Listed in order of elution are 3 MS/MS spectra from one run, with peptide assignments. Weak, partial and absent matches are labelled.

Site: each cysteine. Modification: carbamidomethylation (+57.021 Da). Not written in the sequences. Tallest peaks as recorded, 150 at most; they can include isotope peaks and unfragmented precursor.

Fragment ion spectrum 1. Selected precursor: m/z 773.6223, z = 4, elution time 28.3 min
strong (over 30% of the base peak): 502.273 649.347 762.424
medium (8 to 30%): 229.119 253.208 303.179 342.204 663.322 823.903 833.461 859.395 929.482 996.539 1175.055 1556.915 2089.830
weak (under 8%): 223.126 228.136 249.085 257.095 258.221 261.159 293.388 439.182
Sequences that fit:
  LDLMSALNALCDQVLENQAHNQQSHNK: tentative, 60%
  another sequence or form: tentative, 40%
What each peak is: 261.159 y2 | 823.903 y14^2 | 229.119 b2 | 342.204 b3 | 929.482 b9
Likely interfering peptide: MDEQELINEGYYAIFGAAGAR (3+, m/z 773.36): 303.179 y3 | 502.273 y6 | 649.347 y7 | 762.424 y8 | 833.461 y9 | 859.395 b7

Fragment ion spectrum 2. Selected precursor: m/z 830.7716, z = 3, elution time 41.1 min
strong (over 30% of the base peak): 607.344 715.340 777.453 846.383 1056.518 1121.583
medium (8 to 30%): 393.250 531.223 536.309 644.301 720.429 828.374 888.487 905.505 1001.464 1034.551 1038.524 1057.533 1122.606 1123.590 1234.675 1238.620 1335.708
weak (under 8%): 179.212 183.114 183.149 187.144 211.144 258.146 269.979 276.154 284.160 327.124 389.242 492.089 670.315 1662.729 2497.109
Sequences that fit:
  ETYHIAMPLVTLSEQGIAFLEK: confident, 99%
Modified residues: none; Monoisotopic mass: 2489.2876 Da; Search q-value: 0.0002; Source protein: Bifunctional protein HldE (hldE, O25529)
What each peak is: 276.154 y2 | 389.242 y3 | 536.309 y4 | 607.344 y5 | 720.429 y6 | 777.453 y7 | 905.505 y8 | 1034.551 y9 | 1121.583 y10 | 1234.675 y11 | 1335.708 y12 | 888.487 y16^2 | 531.223 b4 | 644.301 b5 | 715.340 b6 | 846.383 b7 | 1056.518 b9 | 258.146 y2-H2O | 828.374 b7-H2O | 1038.524 b9-H2O | 1238.620 b11-H2O | 183.149 int(PL-CO) | 211.144 int(PL)

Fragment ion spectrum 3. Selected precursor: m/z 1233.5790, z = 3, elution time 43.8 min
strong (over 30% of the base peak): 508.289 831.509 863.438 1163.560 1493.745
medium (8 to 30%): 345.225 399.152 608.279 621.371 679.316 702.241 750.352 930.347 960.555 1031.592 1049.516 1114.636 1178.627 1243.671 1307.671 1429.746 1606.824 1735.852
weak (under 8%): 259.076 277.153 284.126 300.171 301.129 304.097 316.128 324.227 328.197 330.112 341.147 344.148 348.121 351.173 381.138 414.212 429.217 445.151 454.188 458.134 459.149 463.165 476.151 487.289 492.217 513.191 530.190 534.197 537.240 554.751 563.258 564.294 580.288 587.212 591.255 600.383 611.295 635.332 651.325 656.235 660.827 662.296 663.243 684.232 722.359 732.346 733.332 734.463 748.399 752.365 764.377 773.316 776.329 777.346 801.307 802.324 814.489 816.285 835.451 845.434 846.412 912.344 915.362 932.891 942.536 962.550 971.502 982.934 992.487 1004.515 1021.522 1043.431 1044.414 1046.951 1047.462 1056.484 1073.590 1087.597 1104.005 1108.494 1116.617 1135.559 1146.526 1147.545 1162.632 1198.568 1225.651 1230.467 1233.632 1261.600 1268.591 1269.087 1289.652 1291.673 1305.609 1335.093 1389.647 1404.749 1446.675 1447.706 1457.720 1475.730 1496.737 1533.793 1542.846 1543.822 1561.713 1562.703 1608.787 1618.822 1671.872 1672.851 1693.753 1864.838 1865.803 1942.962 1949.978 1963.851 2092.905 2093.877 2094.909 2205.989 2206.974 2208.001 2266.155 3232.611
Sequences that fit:
  DGLNHAAAIWNPEGDMGDVEIWEM(ox)AEPLLYLGR: confident, 99%
Modified residues: oxidation on M24; Monoisotopic mass: 3697.7181 Da; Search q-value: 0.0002
What each peak is: 345.225 y3 | 508.289 y4 | 621.371 y5 | 734.463 y6 | 831.509 y7 | 960.555 y8 | 1031.592 y9 | 1178.627 y10 | 1307.671 y11 | 1493.745 y12 | 1606.824 y13 | 1735.852 y14 | 1949.978 y16 | 1268.591 y22^2 | 537.240 b5 | 608.279 b6 | 679.316 b7 | 750.352 b8 | 863.438 b9 | 1049.516 b10 | 1163.560 b11 | 1389.647 b13 | 1446.675 b14 | 1561.713 b15 | 932.891 b18^2 | 1963.851 b19 | 2092.905 b20 | 1046.951 b20^2 | 2205.989 b21 | 328.197 y3-NH3 | 814.489 y7-NH3 | 942.536 y8-H2O | 1243.671 y11-CH4SO | 1289.652 y11-H2O | 1429.746 y12-CH4SO | 1475.730 y12-H2O | 1671.872 y14-CH4SO | 591.255 b6-NH3 | 662.296 b7-NH3 | 732.346 b8-H2O | 733.332 b8-NH3 | 845.434 b9-H2O | 846.412 b9-NH3 | 1146.526 b11-NH3 | 580.288 a6 | 651.325 a7 | 722.359 a8 | 1021.522 a10 | 1135.559 a11 | 277.153 int(LY) | 284.126 int(PEG) | 300.171 int(IW) | 301.129 int(WN) | 304.097 int(GDM) | 316.128 int(WE) | 324.227 int(PLL) | 330.112 int(EM(ox)A-H2O) | 341.147 int(NPE) | 344.148 int(DVE) | 348.121 int(EM(ox)A) | 399.152 int(PEGD) | 414.212 int(IWN) | 445.151 int(WEM(ox)-H2O) | 463.165 int(WEM(ox)) | 487.289 int(PLLY) | 530.190 int(PEGDM) | 587.212 int(PEGDMG) | 1269.087 y22^2+i | 1562.703 b15+i | 2206.974 b21+i

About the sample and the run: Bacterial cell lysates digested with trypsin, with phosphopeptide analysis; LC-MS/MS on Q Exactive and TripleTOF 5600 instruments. Recorded for this sample: organism: Helicobacter pylori. Enzyme: trypsin.